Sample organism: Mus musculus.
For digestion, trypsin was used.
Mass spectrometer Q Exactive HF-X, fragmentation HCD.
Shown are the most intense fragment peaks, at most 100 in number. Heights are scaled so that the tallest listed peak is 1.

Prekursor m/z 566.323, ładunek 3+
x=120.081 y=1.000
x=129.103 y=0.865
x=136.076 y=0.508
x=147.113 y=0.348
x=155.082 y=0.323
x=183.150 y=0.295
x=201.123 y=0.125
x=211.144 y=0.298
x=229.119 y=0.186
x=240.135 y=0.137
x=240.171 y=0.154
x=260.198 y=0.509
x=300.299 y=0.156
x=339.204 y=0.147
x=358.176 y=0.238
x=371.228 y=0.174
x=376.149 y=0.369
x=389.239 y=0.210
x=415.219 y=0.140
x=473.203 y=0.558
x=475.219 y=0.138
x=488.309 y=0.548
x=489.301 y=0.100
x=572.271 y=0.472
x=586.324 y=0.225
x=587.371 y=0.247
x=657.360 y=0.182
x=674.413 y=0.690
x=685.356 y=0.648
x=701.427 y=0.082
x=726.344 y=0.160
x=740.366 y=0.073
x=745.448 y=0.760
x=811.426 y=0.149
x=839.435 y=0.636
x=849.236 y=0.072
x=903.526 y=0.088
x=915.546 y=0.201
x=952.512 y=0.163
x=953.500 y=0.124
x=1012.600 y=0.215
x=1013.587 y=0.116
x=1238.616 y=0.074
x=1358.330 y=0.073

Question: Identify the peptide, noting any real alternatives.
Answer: LPPYDVPGIASVVELK
Match confidence: confident
Other contenders: none found

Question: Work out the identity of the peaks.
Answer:
m/z 147.113: y1
m/z 260.198: y2
m/z 389.239: y3
m/z 488.309: y4
m/z 587.371: y5
m/z 674.413: y6
m/z 745.448: y7
m/z 915.546: y9
m/z 1012.600: y10
m/z 211.144: b2
m/z 685.356: b6
m/z 839.435: b8
m/z 952.512: b9
m/z 129.103: y1-H2O
m/z 371.228: y3-H2O
m/z 183.150: a2
m/z 657.360: a6
m/z 155.082: int PG
m/z 201.123: int VE-CO
m/z 229.119: int VE
m/z 339.204: int PGIA
m/z 358.176: int PPY
m/z 376.149: int PYD
m/z 415.219: int SVVE
m/z 473.203: int PPYD
m/z 475.219: int PYDV
m/z 572.271: int PPYDV
m/z 136.076: imm. Y

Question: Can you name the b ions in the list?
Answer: b2, b6, b8 and b9.

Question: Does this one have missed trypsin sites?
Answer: It has none.

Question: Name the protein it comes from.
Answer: Nuclear pore complex protein Nup160 (Nup160, Q9Z0W3), residues 209 to 224.